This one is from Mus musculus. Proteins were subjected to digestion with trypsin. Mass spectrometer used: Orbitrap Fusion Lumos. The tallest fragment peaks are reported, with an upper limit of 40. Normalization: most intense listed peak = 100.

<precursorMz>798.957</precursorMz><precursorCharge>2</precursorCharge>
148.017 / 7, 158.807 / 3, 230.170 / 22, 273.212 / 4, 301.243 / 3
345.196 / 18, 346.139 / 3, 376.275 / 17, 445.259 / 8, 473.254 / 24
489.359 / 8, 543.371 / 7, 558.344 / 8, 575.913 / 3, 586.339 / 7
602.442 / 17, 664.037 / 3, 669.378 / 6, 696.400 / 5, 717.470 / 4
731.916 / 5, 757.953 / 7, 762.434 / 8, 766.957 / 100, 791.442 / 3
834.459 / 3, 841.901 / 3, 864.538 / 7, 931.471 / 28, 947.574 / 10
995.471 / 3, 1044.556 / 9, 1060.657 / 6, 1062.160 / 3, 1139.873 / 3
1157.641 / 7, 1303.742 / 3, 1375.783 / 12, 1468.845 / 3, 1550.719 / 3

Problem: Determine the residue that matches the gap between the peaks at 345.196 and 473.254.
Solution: Difference 128.058, in line with glutamine (Q) (residue mass 128.059).

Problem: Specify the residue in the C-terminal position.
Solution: K (lysine).

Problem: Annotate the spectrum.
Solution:
230.17: cleaved tag
345.20: b1
376.28: y1
445.26: a2
473.25: b2
489.36: y2
558.34: a3
586.34: b3
602.44: y3
669.38: b4-CH4SO
717.47: y4
766.96: precursor-CH4SO^2+
864.54: y5
931.47: b6-CH4SO
947.57: y6-CH4SO
995.47: b6
1044.56: b7-CH4SO
1060.66: y7-CH4SO
1157.64: b8-CH4SO

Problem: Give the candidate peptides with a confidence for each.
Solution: [TMT6plex]-DQLM[Oxidation]FDLLK[TMT6plex] - 99%

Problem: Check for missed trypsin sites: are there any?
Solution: No.

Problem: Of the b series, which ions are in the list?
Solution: b1, b2, b3 and b6.

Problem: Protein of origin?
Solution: Dual E2 ubiquitin-conjugating enzyme/E3 ubiquitin-protein ligase BIRC6 (Birc6, O88738), residues 2939 to 2947.